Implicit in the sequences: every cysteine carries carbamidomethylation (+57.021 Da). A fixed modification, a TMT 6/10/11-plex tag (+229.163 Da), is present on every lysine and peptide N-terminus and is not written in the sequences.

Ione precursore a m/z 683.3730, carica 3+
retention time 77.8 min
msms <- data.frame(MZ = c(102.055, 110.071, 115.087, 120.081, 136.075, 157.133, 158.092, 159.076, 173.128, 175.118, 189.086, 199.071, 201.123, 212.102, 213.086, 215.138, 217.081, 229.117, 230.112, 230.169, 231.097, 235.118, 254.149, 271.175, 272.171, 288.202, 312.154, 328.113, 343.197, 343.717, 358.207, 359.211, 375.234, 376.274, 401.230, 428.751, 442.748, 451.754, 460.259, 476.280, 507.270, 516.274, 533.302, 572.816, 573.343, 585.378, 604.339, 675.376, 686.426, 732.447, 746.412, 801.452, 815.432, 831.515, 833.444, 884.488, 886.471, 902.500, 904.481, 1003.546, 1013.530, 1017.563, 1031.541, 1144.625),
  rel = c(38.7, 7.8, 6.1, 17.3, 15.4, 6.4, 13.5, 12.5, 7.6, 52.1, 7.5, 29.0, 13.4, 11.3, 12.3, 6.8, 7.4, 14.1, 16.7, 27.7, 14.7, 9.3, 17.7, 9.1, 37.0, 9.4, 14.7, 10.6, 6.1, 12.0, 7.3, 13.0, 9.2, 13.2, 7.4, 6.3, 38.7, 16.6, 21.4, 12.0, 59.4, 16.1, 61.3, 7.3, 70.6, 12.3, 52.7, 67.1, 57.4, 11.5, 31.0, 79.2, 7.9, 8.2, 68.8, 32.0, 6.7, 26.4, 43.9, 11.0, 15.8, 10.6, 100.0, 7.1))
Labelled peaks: 175.12 (y1), 288.20 (y2), 375.23 (y3), 476.28 (y4), 533.30 (y5), 604.34 (y6), 675.38 (y7), 746.41 (y8), 833.44 (y9), 904.48 (y10), 1017.56 (y11), 359.21 (b1), 460.26 (b2), 573.34 (b3), 686.43 (b4), 801.45 (b5), 902.50 (b6), 1031.54 (b7), 1144.63 (b8), 158.09 (y1-NH3), 271.18 (y2-NH3), 358.21 (y3-NH3), 516.27 (y5-NH3), 815.43 (y9-H2O), 886.47 (y10-H2O), 884.49 (b6-H2O), 1013.53 (b7-H2O), 1003.55 (a7), 159.08 (int. AS), 173.13 (int. SL-CO), 189.09 (int. TS), 199.07 (int. DT-H2O), 201.12 (int. SL), 212.10 (int. ASA-H2O), 213.09 (int. TE-H2O), 215.14 (int. TL), 217.08 (int. DT), 229.12 (int. LD), 230.11 (int. ASA), 231.10 (int. TE), 343.20 (int. LASA), 102.06 (E immonium), 230.17 (tag ion)
Peptide matches:
#1 ETLLDTELASAAAGTSLR - 0.99
Formula: C84[13C]4H151N22[15N]O32 | Calculated monoisotopic mass: 2047.1000 Da | Precursor mass error: -1.4 ppm | Explained intensity: 77% | Cleavages seen: 17 of 17 | Protein: FK506-binding protein 15 (Fkbp15, Q6P9Q6) | Protein positions: 1131-1148 | Order not shown by the fragments: none

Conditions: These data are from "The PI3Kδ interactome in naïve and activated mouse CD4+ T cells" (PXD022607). This one is from Mus musculus. Conditions of this sample: material: CD4+ T cell blasts; extract: streptavidin affinity purification; mixed: p110δ-AviTag vs control pull-down, unstimulated vs TCR-stimulated. Enzymatic digestion was performed using trypsin. The peptide ions were fragmented by HCD; the mass spectrometer was Q Exactive Plus.